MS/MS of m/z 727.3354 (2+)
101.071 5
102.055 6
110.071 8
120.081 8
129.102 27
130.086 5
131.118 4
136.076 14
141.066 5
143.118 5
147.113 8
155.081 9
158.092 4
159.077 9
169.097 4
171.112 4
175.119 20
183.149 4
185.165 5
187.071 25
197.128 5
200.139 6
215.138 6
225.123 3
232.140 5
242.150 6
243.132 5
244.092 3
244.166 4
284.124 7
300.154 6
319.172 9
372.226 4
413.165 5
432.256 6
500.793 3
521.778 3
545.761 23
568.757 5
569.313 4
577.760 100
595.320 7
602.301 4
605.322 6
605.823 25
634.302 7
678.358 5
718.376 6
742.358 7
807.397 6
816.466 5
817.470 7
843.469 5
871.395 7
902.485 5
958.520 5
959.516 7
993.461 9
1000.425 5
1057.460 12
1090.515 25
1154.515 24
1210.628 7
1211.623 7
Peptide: GELPGEEM(+15.99)YLSGR (high, 99%)
Modifications: oxidation on M8
Share of listed intensity explained: 63%
Backbone bonds with an ion: 10 of 12
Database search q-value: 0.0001
Precursor neutral mass: 1452.656 Da
Residues whose order the peaks leave open: G1-E2, G5-E6
Peak annotations: {"175.119": "y1", "232.140": "y2", "319.172": "y3", "432.256": "y4", "595.320": "y5", "742.358": "y6", "871.395": "y7", "1057.460": "y9", "1154.515": "y10", "577.760": "y10 2+", "634.302": "y11 2+", "187.071": "b2", "300.154": "b3", "158.092": "y1-NH3", "678.358": "y6-CH4SO", "807.397": "y7-CH4SO", "993.461": "y9-CH4SO", "1090.515": "y10-CH4SO", "545.761": "y10-CH4SO 2+", "568.757": "y10-H2O 2+", "602.301": "y11-CH4SO 2+", "159.077": "a2", "155.081": "PG internal", "215.138": "EL-CO internal", "225.123": "EL-H2O internal", "243.132": "EL internal", "284.124": "PGE internal", "413.165": "PGEE internal", "102.055": "imm E", "136.076": "imm Y"}

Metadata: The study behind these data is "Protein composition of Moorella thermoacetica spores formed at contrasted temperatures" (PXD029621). The biological material was derived from Moorella thermoacetica ATCC 39073. Experimental condition: strain: ATCC 39073; material: spores; treatment: sporulation at 55 °C; medium: meat liver agar; extract: total spore protein extract. The protease here was trypsin. Fragmentation: HCD; instrument: Exactive Plus.